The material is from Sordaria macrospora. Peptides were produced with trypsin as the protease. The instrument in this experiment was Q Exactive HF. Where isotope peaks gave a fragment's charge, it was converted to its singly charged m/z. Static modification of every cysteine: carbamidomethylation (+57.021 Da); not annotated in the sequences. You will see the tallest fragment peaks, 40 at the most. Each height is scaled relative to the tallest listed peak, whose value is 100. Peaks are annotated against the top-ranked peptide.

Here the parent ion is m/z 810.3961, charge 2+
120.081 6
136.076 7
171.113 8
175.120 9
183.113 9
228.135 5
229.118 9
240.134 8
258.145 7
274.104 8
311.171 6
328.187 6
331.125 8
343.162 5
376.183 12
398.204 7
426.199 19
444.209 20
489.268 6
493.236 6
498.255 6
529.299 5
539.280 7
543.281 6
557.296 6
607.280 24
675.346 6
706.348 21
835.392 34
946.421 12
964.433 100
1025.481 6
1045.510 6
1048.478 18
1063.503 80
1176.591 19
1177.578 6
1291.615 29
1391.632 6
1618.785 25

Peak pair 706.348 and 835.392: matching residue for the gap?
Gap: 129.044 | Match: glutamate (E) | Residue mass: 129.043

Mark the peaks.
b2+ at 171.11, y1+ at 175.12, int(DL) at 229.12, b3-H2O+ at 240.13, b3+ at 258.15, int(SAD) at 274.10, b4-H2O+ at 311.17, int(DLV) at 328.19, int(GSAD) at 331.13, int(EVN) at 343.16, b5-H2O+ at 426.20, b5+ at 444.21, y5+ at 493.24, a6+ at 529.30, b6-H2O+ at 539.28, b6+ at 557.30, y6+ at 607.28, y7+ at 706.35, y8+ at 835.39, y9-H2O+ at 946.42, y9+ at 964.43, y10+ at 1063.50, y11+ at 1176.59, y12+ at 1291.62

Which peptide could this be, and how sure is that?
LGSADLVEEVNSSGSR
Confidence in the match: 99%

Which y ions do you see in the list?
y1, y5, y6, y7, y8, y9, y10, y11 and y12.

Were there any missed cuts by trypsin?
Missed cleavages: none.

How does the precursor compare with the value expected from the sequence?
The calculated m/z equals 810.3972; accordingly, the error equals -1.4 ppm.

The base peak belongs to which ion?
m/z 964.433 = y9+; the last 9 residues (EEVNSSGSR), charge 1+.